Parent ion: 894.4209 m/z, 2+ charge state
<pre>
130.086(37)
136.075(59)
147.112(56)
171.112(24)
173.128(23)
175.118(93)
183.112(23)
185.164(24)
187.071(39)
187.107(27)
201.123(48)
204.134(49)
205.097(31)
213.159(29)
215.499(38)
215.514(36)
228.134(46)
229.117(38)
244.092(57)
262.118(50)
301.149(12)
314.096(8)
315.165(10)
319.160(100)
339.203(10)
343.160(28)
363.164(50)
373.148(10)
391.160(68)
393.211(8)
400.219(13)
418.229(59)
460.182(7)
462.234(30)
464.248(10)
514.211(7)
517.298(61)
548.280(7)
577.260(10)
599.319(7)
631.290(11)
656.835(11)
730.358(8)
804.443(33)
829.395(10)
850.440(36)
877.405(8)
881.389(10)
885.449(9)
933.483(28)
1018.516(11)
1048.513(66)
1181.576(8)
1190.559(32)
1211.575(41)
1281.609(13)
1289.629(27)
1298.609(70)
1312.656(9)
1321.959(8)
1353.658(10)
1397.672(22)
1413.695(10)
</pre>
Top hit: FGGEVSYDESSIVVN(+0.98)GK [very strong]
Elemental formula: C78H118N18O30; Calculated mass: 1786.8261 Da; Error: +0.6 ppm; Explained intensity: 69%; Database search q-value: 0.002; Measured neutral mass: 1786.827 Da; Order not shown by the fragments: F1-G2, S10-I12
What each peak is:
<pre>
130.086(37) "y1-NH3"
136.075(59) "Y immonium"
147.112(56) "y1"
171.112(24) "unknown"
173.128(23) "int. SI-CO"
175.118(93) "unknown"
183.112(23) "int. SI-H2O"
185.164(24) "int. IV-CO"
187.071(39) "int. GE"
187.107(27) "y2-NH3"
201.123(48) "int. SI"
204.134(49) "y2"
205.097(31) "b2"
213.159(29) "int. IV"
215.499(38) "unknown"
215.514(36) "unknown"
228.134(46) "unknown"
229.117(38) "int. EV"
244.092(57) "int. GGE"
262.118(50) "b3"
301.149(12) "y3-H2O"
314.096(8) "unknown"
315.165(10) "unknown"
319.160(100) "y3"
339.203(10) "unknown"
343.160(28) "int. GGEV"
363.164(50) "a4"
373.148(10) "b4-H2O"
391.160(68) "b4"
393.211(8) "unknown"
400.219(13) "y4-H2O"
418.229(59) "y4"
460.182(7) "unknown"
462.234(30) "unknown"
464.248(10) "unknown"
514.211(7) "unknown"
517.298(61) "y5"
548.280(7) "unknown"
577.260(10) "b6"
599.319(7) "unknown"
631.290(11) "unknown"
656.835(11) "unknown"
730.358(8) "unknown"
804.443(33) "y8"
829.395(10) "unknown"
850.440(36) "unknown"
877.405(8) "unknown"
881.389(10) "unknown"
885.449(9) "unknown"
933.483(28) "y9"
1018.516(11) "unknown"
1048.513(66) "y10"
1181.576(8) "unknown"
1190.559(32) "unknown"
1211.575(41) "y11"
1281.609(13) "unknown"
1289.629(27) "unknown"
1298.609(70) "y12"
1312.656(9) "unknown"
1321.959(8) "unknown"
1353.658(10) "unknown"
1397.672(22) "y13"
1413.695(10) "unknown"
</pre>

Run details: Recorded for this sample: organism: Homo sapiens (ancient); material: dental calculus; extract: demineralized, SP3 protein extraction. The protease used was trypsin. Note that the instrument was Q Exactive.